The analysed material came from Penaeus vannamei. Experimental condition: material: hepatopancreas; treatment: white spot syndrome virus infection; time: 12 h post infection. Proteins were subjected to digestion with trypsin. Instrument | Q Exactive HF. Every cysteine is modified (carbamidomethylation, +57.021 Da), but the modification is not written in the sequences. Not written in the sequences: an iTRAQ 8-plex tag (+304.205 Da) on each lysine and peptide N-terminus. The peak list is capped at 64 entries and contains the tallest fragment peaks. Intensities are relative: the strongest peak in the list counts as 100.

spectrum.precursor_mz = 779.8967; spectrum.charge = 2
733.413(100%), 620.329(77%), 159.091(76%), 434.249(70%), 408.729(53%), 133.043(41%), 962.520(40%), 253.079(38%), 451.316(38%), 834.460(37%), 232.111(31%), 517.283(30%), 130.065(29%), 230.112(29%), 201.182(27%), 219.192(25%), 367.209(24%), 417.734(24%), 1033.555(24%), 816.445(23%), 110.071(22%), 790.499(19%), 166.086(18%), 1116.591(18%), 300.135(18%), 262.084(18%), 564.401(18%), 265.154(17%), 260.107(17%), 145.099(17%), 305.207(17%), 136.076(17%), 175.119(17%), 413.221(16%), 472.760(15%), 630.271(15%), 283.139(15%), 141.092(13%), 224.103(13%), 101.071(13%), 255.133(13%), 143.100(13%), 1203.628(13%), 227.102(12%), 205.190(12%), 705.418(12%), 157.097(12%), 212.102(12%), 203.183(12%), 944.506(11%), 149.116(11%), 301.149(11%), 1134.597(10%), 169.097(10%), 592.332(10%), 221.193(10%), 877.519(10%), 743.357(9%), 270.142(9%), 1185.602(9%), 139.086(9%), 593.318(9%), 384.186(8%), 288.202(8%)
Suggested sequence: EWITQATCVF
Confidence in the match: 99%
Mods: only the fixed ones
Elemental formula: C64[13C]7H107N16[15N]O20S
Precursor error: -1.0 ppm
Intensity explained: 44%
Backbone bonds with an ion: 9 of 9
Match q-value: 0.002
Species: Penaeus vannamei
Measured neutral mass: 1557.779 Da
Specificity: one end was not made by the enzyme
Residues whose order the peaks leave open: none
Peak labels:
733.413(100%) = b3+, 620.329(77%) = b2+, 159.091(76%) = Imm-W, 434.249(70%) = b1+, 408.729(53%) = n/a, 133.043(41%) = Imm-C(cam), 962.520(40%) = b5+, 253.079(38%) = n/a, 451.316(38%) = n/a, 834.460(37%) = b4+, 232.111(31%) = n/a, 517.283(30%) = n/a, 130.065(29%) = n/a, 230.112(29%) = n/a, 201.182(27%) = n/a, 219.192(25%) = n/a, 367.209(24%) = n/a, 417.734(24%) = n/a, 1033.555(24%) = b6+, 816.445(23%) = b4-H2O+, 110.071(22%) = n/a, 790.499(19%) = n/a, 166.086(18%) = y1+, 1116.591(18%) = b7-H2O+, 300.135(18%) = n/a, 262.084(18%) = n/a, 564.401(18%) = n/a, 265.154(17%) = y2+, 260.107(17%) = n/a, 145.099(17%) = n/a, 305.207(17%) = n/a, 136.076(17%) = n/a, 175.119(17%) = n/a, 413.221(16%) = n/a, 472.760(15%) = n/a, 630.271(15%) = n/a, 283.139(15%) = int(TQA-H2O), 141.092(13%) = n/a, 224.103(13%) = n/a, 101.071(13%) = Imm-Q, 255.133(13%) = n/a, 143.100(13%) = n/a, 1203.628(13%) = n/a, 227.102(12%) = n/a, 205.190(12%) = n/a, 705.418(12%) = a3+, 157.097(12%) = n/a, 212.102(12%) = n/a, 203.183(12%) = n/a, 944.506(11%) = b5-H2O+, 149.116(11%) = n/a, 301.149(11%) = int(TQA), 1134.597(10%) = b7+, 169.097(10%) = n/a, 592.332(10%) = a2+, 221.193(10%) = n/a, 877.519(10%) = n/a, 743.357(9%) = n/a, 270.142(9%) = n/a, 1185.602(9%) = n/a, 139.086(9%) = n/a, 593.318(9%) = n/a, 384.186(8%) = n/a, 288.202(8%) = n/a